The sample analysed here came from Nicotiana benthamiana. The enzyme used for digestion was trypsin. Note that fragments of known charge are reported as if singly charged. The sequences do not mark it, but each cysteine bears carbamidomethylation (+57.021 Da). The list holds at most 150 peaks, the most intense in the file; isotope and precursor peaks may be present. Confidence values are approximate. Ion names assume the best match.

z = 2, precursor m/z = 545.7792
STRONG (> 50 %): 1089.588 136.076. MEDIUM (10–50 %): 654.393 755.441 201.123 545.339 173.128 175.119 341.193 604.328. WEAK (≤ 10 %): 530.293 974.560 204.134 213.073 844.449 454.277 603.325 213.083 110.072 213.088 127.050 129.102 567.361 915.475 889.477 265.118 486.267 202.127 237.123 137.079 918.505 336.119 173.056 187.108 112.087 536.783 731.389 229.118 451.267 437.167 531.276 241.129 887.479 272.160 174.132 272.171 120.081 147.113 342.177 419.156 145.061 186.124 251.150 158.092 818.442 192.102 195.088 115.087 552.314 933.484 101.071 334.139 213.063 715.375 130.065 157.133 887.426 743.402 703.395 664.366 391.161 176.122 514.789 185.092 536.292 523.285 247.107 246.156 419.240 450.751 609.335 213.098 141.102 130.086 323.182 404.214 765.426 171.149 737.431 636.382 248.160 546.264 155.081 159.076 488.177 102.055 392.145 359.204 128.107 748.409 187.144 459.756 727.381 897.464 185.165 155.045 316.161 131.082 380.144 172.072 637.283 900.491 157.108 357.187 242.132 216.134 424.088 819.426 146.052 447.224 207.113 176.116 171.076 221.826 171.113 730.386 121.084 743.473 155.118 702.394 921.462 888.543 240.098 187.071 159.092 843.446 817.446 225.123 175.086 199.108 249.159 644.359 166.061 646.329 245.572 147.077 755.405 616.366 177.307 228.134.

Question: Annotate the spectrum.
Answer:
147.11,y(1)
204.13,y(2)
341.19,y(3)
454.28,y(4)
567.36,y(5)
654.39,y(6)
755.44,y(7)
918.51,y(8)
459.76,y(8) 2+
173.06,b(2)
336.12,b(3)
437.17,b(4)
637.28,b(6)
887.43,b(8)
129.10,y(1)-H2O
130.09,y(1)-NH3
186.12,y(2)-H2O
187.11,y(2)-NH3
323.18,y(3)-H2O
636.38,y(6)-H2O
737.43,y(7)-H2O
900.49,y(8)-H2O
450.75,y(8)-H2O 2+
155.05,b(2)-H2O
419.16,b(4)-H2O
145.06,a(2)
380.14,int DYT
451.27,int SIIH
110.07,immonium H
136.08,immonium Y
137.08,immonium Y 13C

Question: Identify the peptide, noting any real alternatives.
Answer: GDYTSIIHGK
Certainty: confident, 99%